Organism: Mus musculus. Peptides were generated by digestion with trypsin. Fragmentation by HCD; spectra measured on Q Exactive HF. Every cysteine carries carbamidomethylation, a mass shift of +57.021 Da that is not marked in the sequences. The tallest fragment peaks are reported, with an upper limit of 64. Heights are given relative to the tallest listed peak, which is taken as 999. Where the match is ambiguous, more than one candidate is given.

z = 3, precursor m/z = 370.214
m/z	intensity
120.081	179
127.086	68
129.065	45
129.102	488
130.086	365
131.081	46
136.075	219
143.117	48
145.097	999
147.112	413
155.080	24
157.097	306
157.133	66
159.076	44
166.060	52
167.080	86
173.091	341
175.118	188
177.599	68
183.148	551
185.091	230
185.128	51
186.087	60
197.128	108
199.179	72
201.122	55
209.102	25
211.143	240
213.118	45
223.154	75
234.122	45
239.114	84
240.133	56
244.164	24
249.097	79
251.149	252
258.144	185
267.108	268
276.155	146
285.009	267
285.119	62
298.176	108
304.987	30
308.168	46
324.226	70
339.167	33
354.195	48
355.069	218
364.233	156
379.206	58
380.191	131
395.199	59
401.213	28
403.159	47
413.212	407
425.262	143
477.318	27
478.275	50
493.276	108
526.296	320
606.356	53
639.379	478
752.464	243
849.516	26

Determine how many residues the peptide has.
It has 10 residues.

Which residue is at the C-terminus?
K, lysine.

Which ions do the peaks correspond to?
147.112  y1 +K
276.155  y2 +E
413.212  y3 +H
526.296  y4 +L
639.379  y5 +I
752.464  y6 +I
849.516  y7 +P
425.262  y7^2
173.091  b2 +TA
129.102  y1-18
130.086  y1-17
258.144  y2-18
395.199  y3-18
155.080  b2-18
339.167  b4-18
145.097  a2
131.081  internal-AS-28
157.097  internal-SP-28
159.076  internal-AS
167.080  internal-SP-18
183.148  internal-PI-28
185.091  internal-SP
211.143  internal-PI
223.154  internal-LH-28
239.114  internal-HE-28
249.097  internal-HE-18
251.149  internal-LH
267.108  internal-HE
298.176  internal-SPI
324.226  internal-PII
364.233  internal-ILH
380.191  internal-LHE
477.318  internal-IILH
493.276  internal-ILHE

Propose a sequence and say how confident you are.
TASPIILHEK (99%)

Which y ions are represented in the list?
y1, y2, y3, y4, y5, y6 and y7.

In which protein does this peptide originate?
Mediator of RNA polymerase II transcription subunit 1 (Med1, Q925J9), residues 236 to 245.

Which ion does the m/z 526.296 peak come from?
m/z 526.296 is assigned as y4, that is, the last 4 residues (LHEK), charge 1+.